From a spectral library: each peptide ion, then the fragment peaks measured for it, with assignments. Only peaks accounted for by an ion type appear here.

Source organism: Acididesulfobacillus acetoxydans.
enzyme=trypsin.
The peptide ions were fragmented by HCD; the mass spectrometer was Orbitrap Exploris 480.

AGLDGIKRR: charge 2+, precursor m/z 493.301
897.530;2 [y8-NH3], 811.485;10 [b8], 744.455;4 [y6], 727.425;8 [y6-NH3], 629.424;4 [y5],
612.400;7 [y5-NH3], 555.372;2 [y4-NH3], 484.790;48 [precursor-NH3^2], 484.299;18 [precursor-H2O^2], 457.784;5 [y8^2],
455.311;2 [int(GIKR)], 449.272;5 [y8-NH3^2], 442.291;3 [y3-NH3], 429.272;5 [y7^2], 420.762;3 [y7-NH3^2],
414.201;2 [b5], 372.729;8 [y6^2], 364.217;5 [y6-NH3^2], 363.722;3 [y6-H2O^2], 357.181;2 [b4],
315.215;100 [y5^2], 306.704;5 [y5-NH3^2], 286.144;2 [int(GLD)], 242.153;2 [b3], 175.120;24 [y1],
171.114;2 [int(GL)], 143.119;4 [int(GL-CO)], 129.067;2 [b2], 112.088;3 [imm R-NH3]
How sure: 0.99